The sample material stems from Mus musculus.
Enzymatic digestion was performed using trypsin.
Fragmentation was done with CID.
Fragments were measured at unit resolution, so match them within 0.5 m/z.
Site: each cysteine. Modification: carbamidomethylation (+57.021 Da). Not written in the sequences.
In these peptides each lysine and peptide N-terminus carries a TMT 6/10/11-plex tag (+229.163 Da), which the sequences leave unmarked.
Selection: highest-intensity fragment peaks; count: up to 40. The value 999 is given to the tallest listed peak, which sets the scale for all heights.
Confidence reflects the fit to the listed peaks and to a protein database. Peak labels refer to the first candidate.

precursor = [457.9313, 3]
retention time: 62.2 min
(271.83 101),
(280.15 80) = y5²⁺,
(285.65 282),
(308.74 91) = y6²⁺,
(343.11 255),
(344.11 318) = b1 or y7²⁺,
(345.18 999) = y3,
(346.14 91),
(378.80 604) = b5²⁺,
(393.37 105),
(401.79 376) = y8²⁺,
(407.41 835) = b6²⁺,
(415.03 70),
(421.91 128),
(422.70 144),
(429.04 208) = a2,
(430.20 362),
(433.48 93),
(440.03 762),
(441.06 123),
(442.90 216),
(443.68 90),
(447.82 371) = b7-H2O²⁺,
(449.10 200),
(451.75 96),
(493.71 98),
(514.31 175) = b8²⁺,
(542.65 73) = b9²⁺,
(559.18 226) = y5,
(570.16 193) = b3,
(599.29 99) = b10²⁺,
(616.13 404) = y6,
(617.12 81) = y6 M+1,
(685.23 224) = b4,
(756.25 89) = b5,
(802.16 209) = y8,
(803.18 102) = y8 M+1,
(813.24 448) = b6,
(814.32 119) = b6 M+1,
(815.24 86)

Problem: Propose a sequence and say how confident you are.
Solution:
  NLIDAGVDGLR | near certain